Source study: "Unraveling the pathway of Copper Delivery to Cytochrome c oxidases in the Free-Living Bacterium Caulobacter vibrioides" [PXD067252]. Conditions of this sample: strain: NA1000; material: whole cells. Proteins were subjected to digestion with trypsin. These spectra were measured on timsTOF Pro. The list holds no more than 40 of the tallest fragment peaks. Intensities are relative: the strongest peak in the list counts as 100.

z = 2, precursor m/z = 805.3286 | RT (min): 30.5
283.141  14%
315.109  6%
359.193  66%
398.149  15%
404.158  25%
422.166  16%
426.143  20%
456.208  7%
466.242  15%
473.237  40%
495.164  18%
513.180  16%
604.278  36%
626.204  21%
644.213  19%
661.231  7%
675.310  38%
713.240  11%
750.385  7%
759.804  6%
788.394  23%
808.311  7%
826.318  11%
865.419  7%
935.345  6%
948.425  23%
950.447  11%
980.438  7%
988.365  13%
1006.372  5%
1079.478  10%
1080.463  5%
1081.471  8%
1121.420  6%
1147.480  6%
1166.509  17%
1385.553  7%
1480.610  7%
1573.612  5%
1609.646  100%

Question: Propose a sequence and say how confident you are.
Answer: EPGC(cam)SMC(cam)LAMNPDK
Confidence: 0.99

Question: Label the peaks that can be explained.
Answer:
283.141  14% ?
315.109  6% ?
359.193  66% y3
398.149  15% ?
404.158  25% ?
422.166  16% ?
426.143  20% b4-H2O
456.208  7% y4-NH3
466.242  15% ?
473.237  40% y4
495.164  18% ?
513.180  16% b5-H2O
604.278  36% y5
626.204  21% ?
644.213  19% b6-H2O
661.231  7% ?
675.310  38% y6
713.240  11% ?
750.385  7% ?
759.804  6% ?
788.394  23% y7
808.311  7% ?
826.318  11% ?
865.419  7% ?
935.345  6% b8
948.425  23% y8
950.447  11% ?
980.438  7% ?
988.365  13% b9-H2O
1006.372  5% b9
1079.478  10% y9
1080.463  5% ?
1081.471  8% ?
1121.420  6% ?
1147.480  6% ?
1166.509  17% y10
1385.553  7% ?
1480.610  7% y13
1573.612  5% ?
1609.646  100% parent

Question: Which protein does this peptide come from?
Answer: 3-isopropylmalate dehydratase large subunit (leuC, B8GY66), residues 412 to 425.

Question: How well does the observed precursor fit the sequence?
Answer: The theoretical value, m/z 805.3275, yields a relative error of +1.4 ppm.

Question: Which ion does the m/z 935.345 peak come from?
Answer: Ion b8 is the peak at m/z 935.345: the first 8 residues (EPGCSMCL), charge 1+.